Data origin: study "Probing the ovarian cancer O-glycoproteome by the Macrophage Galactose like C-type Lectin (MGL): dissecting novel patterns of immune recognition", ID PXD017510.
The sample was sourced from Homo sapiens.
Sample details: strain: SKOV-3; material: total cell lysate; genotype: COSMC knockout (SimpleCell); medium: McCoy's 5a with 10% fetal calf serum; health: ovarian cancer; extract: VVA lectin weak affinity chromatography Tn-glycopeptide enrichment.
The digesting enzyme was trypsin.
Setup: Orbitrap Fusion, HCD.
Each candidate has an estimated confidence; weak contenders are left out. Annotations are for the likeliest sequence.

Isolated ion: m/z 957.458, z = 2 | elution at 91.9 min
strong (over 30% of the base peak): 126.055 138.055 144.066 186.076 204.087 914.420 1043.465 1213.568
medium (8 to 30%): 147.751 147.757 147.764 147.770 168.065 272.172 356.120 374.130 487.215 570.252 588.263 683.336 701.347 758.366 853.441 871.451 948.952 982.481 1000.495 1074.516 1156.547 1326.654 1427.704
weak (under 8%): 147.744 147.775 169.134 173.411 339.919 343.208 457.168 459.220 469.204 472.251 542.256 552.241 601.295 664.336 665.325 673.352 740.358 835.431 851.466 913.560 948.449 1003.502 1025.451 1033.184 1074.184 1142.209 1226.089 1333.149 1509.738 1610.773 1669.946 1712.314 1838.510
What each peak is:
272.17 y2 +PR
343.21 y3 +A
472.25 y4 +E
601.30 y5 +E
914.42 y8 +PSE
1043.47 y9 +E
1156.55 y10 +L
1213.57 y11 +G
1326.65 y12 +L
1427.70 y13 +T
374.13 b5
487.22 b6 +L
588.26 b7 +T
701.35 b8 +L
758.37 b9 +G
871.45 b10 +L
1000.50 b11 +E
1025.45 y9-H2O
356.12 b5-H2O
469.20 b6-H2O
570.25 b7-H2O
683.34 b8-H2O
740.36 b9-H2O
853.44 b10-H2O
982.48 b11-H2O
459.22 a6
673.35 a8
948.45 precursor-H2O++
948.95 precursor-NH3++
Top hit: SGGGDLTLGLEPSEEEAPR
Confidence: very strong, 99%
Elemental formula: C79H128N22O33 | Matched intensity: 47% | Bonds covered: 11 of 18 | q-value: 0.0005 | Order not fixed by the main ion series: S1-D5, P12-E14, P18-R19